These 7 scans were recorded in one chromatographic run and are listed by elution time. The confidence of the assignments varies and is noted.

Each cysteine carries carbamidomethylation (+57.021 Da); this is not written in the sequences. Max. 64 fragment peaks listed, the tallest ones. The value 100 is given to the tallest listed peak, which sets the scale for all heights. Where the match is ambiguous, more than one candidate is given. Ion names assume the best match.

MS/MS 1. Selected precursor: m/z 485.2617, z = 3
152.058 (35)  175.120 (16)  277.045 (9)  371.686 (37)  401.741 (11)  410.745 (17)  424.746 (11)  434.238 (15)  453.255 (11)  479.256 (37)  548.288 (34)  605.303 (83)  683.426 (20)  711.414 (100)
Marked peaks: 711.414: b6 | 605.303: y6 | 371.686: y7^2 | 479.256: precursor-17^3 | 548.288: y5 | 683.426: a6 | 175.120: y1 | 434.238: y4 | 424.746: b7^2 | 453.255: b8^2
Likeliest peptide: LRQIAEHGNSATR selected as M+1
Confidence: 90%
Other contenders: none found
Modifications: none
Calculated monoisotopic mass: 1451.7593 Da
Bond coverage: 5 of 12
Stretches of unproven order: L1-E6, S10-T12

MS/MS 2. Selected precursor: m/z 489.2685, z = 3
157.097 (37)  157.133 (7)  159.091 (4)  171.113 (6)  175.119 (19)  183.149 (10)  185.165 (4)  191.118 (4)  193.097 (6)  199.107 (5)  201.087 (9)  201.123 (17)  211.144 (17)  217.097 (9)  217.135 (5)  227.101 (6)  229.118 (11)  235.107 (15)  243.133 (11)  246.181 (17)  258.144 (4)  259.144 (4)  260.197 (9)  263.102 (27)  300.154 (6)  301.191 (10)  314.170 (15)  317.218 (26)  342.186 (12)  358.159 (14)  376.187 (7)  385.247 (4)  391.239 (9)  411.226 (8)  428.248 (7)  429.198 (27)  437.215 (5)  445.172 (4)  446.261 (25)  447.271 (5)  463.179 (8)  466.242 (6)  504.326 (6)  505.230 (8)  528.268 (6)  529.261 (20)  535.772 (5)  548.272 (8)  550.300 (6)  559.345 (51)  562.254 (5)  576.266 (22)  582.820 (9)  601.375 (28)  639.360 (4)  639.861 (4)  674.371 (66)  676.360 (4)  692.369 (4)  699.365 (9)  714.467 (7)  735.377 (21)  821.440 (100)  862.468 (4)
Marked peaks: 601.375: y5 | 529.261: b5 | 301.191: y5^2 | 699.365: b7 | 260.197: y2 | 391.239: y3 | 504.326: y4 | 258.144: b2
Likeliest peptide: KEAAEIGYPLMLK selected as M+3
Confidence: 75%
Other contenders: something unlisted - 25%

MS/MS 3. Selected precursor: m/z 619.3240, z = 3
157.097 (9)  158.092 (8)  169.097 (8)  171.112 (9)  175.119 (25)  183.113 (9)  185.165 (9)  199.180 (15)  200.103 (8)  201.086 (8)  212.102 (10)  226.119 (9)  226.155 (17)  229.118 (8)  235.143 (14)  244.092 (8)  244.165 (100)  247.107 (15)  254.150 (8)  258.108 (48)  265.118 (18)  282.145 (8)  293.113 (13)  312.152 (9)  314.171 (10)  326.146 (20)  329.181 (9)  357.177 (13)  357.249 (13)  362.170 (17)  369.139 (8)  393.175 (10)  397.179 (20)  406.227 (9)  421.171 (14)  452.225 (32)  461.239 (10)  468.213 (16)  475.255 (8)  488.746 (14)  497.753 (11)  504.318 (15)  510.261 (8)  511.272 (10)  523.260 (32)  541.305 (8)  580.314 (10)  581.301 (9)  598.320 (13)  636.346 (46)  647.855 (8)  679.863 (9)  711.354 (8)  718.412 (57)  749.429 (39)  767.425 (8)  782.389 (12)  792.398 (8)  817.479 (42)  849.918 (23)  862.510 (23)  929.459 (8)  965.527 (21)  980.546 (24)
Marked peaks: 175.119: y1 | 357.177: b4 | 782.389: y8 | 511.272: y5 | 329.181: a4 | 312.152: y6-17^2 | 711.354: y7 | 169.097: b2 | 158.092: y1-17 | 929.459: y9
Likeliest peptide: APSTALLEAAFAAEGHAAR selected as M+2
Confidence: 90%
Other contenders: none found
Modifications: none
Calculated monoisotopic mass: 1852.9432 Da
Bond coverage: 7 of 18
Stretches of unproven order: A1-P2, S3-T4, A5-A10, A13-E14, G15-A18

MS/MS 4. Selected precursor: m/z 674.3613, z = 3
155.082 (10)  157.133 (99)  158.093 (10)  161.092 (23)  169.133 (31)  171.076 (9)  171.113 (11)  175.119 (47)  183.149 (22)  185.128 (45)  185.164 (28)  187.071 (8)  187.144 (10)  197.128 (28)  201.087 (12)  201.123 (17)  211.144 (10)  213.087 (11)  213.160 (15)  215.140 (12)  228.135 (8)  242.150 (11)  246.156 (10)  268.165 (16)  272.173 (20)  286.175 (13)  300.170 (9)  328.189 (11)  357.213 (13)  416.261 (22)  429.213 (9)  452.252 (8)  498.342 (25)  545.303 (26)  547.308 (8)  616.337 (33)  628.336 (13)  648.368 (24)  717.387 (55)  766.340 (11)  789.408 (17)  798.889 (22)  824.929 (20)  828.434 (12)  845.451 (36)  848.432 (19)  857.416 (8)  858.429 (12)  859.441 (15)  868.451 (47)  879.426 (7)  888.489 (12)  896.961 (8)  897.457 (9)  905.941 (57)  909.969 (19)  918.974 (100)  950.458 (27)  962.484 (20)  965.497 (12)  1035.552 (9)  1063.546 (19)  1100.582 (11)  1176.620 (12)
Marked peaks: 918.974: y17^2 | 157.133: a2 | 717.387: y7 | 868.451: y16^2 | 175.119: y1 | 185.128: b2 | 845.451: y8 | 616.337: y6 | 197.128: int(IT-18) | 950.458: b9 | 545.303: y5 | 416.261: y4 | 824.929: y15^2 | 909.969: y17-18^2 | 1063.546: b10 | 789.408: y14^2 | 268.165: b3-18 | 859.441: y16-18^2 | 286.175: b3 | 1176.620: b11 | 201.087: int(AE) | 215.140: int(IT) | 242.150: int(QL) | 171.113: int(AV) | 246.156: y2 | 158.093: y1-17 | 187.144: int(IT-28)
Likeliest peptide: AITSANQLELLQTAEAVAR, carrying a sodium ion in place of a proton (+21.982 Da) at an undetermined site
Confidence: 90%
Other contenders: none found

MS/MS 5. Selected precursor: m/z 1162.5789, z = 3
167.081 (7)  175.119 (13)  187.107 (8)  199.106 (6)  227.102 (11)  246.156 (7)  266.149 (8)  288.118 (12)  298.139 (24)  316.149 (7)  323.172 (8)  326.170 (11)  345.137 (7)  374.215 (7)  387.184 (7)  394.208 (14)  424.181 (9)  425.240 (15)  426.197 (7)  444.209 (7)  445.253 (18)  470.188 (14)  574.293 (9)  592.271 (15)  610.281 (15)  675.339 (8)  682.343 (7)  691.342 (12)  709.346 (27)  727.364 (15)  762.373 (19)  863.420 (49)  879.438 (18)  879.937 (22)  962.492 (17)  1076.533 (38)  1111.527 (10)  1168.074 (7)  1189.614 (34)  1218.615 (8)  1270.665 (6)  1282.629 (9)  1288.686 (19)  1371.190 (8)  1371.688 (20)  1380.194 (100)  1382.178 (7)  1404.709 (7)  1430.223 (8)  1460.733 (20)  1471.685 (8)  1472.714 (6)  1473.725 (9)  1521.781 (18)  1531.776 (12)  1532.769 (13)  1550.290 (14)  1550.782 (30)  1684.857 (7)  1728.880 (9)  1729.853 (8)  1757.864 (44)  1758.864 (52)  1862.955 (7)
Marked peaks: -
Likeliest peptide: none found

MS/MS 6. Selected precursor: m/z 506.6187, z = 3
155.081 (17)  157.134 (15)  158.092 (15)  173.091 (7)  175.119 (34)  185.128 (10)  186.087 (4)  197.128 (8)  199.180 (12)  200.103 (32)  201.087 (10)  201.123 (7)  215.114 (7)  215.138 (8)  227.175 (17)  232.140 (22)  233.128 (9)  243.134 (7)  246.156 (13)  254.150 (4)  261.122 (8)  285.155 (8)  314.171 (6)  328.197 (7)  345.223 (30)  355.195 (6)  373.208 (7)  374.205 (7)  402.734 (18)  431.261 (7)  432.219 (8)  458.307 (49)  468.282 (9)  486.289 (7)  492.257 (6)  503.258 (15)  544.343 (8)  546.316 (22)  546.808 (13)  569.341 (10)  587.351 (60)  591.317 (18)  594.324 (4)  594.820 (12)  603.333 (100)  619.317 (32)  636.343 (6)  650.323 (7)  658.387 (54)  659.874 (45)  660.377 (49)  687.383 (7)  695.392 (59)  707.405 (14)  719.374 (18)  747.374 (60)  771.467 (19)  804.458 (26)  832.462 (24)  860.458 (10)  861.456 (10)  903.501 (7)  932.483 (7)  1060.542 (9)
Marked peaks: -
Likeliest peptide: no reliable match

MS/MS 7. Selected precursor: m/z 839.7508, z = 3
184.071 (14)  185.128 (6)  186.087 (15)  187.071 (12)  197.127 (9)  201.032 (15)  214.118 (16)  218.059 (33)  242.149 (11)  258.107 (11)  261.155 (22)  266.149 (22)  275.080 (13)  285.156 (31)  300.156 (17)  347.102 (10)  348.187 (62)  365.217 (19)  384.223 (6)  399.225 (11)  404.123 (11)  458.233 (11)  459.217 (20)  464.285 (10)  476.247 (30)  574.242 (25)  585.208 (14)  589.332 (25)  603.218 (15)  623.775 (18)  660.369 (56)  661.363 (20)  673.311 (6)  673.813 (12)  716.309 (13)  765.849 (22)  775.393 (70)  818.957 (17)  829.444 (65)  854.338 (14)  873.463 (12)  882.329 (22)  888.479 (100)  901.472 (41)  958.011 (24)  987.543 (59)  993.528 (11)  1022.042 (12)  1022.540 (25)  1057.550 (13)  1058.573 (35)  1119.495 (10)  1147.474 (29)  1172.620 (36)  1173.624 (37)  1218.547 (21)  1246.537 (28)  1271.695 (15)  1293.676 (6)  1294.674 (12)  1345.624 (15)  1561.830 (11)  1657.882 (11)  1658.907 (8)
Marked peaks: -
Likeliest peptide: unidentified

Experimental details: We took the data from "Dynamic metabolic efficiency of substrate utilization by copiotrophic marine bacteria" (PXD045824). Organisms in this study: Alteromonas macleodii and Ruegeria pomeroyi DSS-3. Recorded for this sample: strain: DSS-3; material: cells; medium: acetate. Protease: trypsin. Spectrometer: Orbitrap Fusion.